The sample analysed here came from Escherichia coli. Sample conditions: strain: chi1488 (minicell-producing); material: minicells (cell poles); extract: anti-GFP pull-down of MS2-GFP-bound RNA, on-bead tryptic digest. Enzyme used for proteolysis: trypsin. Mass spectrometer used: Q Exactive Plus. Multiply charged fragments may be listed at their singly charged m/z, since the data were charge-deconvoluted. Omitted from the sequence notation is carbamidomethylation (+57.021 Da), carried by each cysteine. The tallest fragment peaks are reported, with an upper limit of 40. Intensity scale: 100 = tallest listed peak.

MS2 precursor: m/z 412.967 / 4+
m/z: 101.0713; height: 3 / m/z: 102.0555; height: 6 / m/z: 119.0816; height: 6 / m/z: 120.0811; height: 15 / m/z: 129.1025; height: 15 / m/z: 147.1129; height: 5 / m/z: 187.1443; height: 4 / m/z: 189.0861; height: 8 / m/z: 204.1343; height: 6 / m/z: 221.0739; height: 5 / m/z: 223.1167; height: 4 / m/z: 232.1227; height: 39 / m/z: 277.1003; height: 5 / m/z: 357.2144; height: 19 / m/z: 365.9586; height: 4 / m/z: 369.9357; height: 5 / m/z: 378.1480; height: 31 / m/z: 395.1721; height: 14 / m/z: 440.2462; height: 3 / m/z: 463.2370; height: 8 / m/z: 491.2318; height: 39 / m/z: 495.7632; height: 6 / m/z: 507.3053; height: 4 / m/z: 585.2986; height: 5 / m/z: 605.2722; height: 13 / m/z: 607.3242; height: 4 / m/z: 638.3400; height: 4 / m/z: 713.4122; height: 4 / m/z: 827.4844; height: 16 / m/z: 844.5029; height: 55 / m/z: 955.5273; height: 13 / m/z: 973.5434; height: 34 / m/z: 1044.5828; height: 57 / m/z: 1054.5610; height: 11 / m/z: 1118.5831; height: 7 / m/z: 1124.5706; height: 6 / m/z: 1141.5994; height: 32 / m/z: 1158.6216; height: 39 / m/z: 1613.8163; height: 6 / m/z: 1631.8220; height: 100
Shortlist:
1. M(+15.99)FT(-18.01)INAEVRKEQGK, 0.70
Fragment ions: y1 +K 147.1129, y2 +G 204.1343, y7 844.5029, y8 +E 973.5434, y9 +A 1044.5828, y10 +N 1158.6216, b3 +M(+15.99)FT(-18.01) 378.1480, b4 +I 491.2318, b5 +N 605.2722, y1-H2O 129.1025, y8-H2O 955.5273, y10-NH3 1141.5994, b2-H2O 277.1003, a4 463.2370, imm Q 101.0713, imm E 102.0555, imm F 120.0811